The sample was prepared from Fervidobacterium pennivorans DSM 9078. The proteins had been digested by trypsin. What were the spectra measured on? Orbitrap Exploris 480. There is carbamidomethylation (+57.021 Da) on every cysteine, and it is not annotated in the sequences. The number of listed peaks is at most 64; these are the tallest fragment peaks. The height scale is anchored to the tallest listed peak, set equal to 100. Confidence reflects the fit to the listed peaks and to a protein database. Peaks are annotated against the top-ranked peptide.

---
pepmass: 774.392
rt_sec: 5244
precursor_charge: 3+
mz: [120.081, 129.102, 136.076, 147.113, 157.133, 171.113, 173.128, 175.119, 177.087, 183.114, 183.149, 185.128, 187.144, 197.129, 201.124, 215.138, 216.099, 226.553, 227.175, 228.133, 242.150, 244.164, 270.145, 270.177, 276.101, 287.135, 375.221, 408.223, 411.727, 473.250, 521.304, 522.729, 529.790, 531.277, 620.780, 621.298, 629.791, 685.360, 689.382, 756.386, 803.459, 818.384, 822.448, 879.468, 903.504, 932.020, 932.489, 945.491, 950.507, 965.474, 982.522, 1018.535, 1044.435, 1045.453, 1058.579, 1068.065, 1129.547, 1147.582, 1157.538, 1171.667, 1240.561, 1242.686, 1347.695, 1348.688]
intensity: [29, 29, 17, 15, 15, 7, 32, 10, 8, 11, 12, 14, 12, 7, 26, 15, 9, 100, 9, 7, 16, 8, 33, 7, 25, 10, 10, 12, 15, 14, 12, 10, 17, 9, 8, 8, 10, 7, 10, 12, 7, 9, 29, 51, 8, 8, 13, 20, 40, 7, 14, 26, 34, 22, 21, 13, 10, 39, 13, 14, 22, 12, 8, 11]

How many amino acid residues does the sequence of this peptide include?
21 amino acid residues.

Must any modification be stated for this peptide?
Affirmative: oxidation on M6.

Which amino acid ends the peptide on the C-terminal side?
Lysine, written K.

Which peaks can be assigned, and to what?
879.468: y8, 950.507: y9, 1044.435: b9, 173.128: a2, 129.102: y1-H2O, 822.448: y7, 120.081: F immonium, 201.124: b2, 1240.561: b11-H2O, 242.150: internal IAG, 147.113: y1, 411.727: y7++, 1157.538: b10, 521.304: y4, 408.223: y3, 183.114: b2-H2O, 629.791: b11++, 522.729: b9++, 818.384: b16-H2O++, 620.780: b11-H2O++

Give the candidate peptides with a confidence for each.
LSGHPM[Oxidation]FEEITIAGPGFINFK
Assignment confidence: near certain, 99%
Another precursor seems to contribute: LSSIEDTINSIVEK, 2+, precursor 774.41. Ions: 375.221: y3, 689.382: y6, 1018.535: y9, 1147.582: y10, 1347.695: y12